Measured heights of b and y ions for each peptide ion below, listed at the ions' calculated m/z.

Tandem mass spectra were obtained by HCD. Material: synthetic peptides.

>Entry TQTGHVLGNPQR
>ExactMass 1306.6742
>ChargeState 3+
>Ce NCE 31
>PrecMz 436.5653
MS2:
175.1190 (99) (y1);
200.6188 (23) (y3++);
230.1135 (36) (b2);
263.1244 (9) (b5++);
286.1510 (15) (y5++);
303.1775 (11) (y2);
312.6586 (4) (b6++);
388.1827 (5) (b4);
400.2303 (48) (y3);
454.7329 (5) (b9++);
460.7567 (25) (y8++);
489.2674 (8) (y9++);
539.7913 (37) (y10++);
571.2947 (100) (y5);
603.8206 (8) (y11++);
624.3100 (7) (b6);
684.3787 (81) (y6);
737.3940 (2) (b7);
783.4471 (26) (y7);
794.4155 (4) (b8);
920.5061 (3) (y8);
977.5275 (1) (y9)

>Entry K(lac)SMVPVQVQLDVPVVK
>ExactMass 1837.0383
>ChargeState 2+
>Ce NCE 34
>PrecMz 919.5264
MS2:
147.1128 (10) (y1);
246.1812 (11) (y2);
288.1554 (44) (b2);
419.1959 (100) (b3);
442.3024 (50) (y4);
518.2643 (9) (b4);
541.3708 (13) (y5);
656.3978 (6) (y6);
769.4818 (4) (y7);
897.5404 (9) (y8);
996.6088 (6) (y9);
1124.6674 (5) (y10);
1320.7886 (36) (y12)

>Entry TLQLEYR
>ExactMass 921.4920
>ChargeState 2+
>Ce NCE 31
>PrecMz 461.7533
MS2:
175.1190 (18) (y1);
215.1390 (29) (b2);
290.6581 (1) (y4++);
338.1823 (26) (y2);
343.1976 (6) (b3);
354.6874 (2) (y5++);
411.2294 (1) (y6++);
456.2816 (1) (b4);
467.2249 (17) (y3);
580.3090 (42) (y4);
708.3675 (100) (y5);
821.4516 (3) (y6)

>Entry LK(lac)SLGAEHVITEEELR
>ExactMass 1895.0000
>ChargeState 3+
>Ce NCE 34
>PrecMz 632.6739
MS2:
175.1190 (26) (y1);
201.1234 (9) (b3++);
288.2030 (27) (y2);
314.2074 (33) (b2);
401.2395 (13) (b3);
417.2456 (7) (y3);
454.7455 (15) (b8++);
504.2797 (4) (b9++);
546.2882 (11) (y4);
563.2986 (21) (y9++);
611.3455 (7) (b11++);
627.8199 (4) (y10++);
642.3821 (1) (b6);
663.3384 (5) (y11++);
675.3308 (12) (y5);
691.8492 (21) (y12++);
748.3912 (16) (y13++);
771.4247 (4) (b7);
776.3785 (52) (y6);
791.9072 (58) (y14++);
889.4625 (100) (y7);
891.9653 (21) (y15++);
908.4836 (5) (b8);
988.5309 (52) (y8);
1007.5520 (3) (b9);
1125.5898 (28) (y9);
1254.6324 (9) (y10);
1325.6696 (2) (y11);
1382.6910 (10) (y12)

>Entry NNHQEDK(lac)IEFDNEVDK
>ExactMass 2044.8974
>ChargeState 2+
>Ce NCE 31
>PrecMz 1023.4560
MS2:
147.1128 (55) (y1);
229.0931 (8) (b2);
262.1397 (78) (y2);
361.2082 (57) (y3);
366.1520 (68) (b3);
490.2508 (12) (y4);
494.2106 (64) (b4);
590.7651 (5) (b9++);
604.2937 (63) (y5);
623.2532 (35) (b5);
719.3206 (22) (y6);
738.2802 (46) (b6);
840.8836 (8) (y13++);
843.3555 (19) (b13++);
866.3890 (36) (y7);
909.4130 (100) (y14++);
938.3962 (42) (b7);
950.4032 (1) (b15++);
966.4345 (7) (y15++);
995.4316 (56) (y8);
1051.4803 (44) (b8);
1108.5157 (20) (y9);
1180.5229 (29) (b9);
1308.6318 (39) (y10);
1327.5913 (12) (b10);
1423.6587 (14) (y11);
1442.6183 (6) (b11);
1552.7013 (22) (y12);
1680.7599 (16) (y13);
1685.7037 (7) (b13);
1784.7722 (3) (b14);
1899.7992 (7) (b15)

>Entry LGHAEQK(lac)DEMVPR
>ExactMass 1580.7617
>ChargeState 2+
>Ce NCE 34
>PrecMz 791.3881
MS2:
175.1190 (28) (y1);
272.1717 (45) (y2);
308.1717 (67) (b3);
371.2401 (9) (y3);
379.2088 (23) (b4);
476.2302 (3) (b8++);
502.2806 (14) (y4);
508.2514 (12) (b5);
631.3232 (33) (y5);
636.3100 (8) (b6);
706.3354 (49) (y11++);
734.8461 (18) (y12++);
746.3502 (28) (y6);
836.4261 (3) (b7);
946.4662 (30) (y7);
951.4531 (7) (b8);
1074.5248 (40) (y8);
1080.4956 (8) (b9);
1203.5674 (78) (y9);
1211.5361 (8) (b10);
1274.6045 (100) (y10);
1310.6045 (7) (b11);
1411.6635 (2) (y11);
1468.6849 (2) (y12)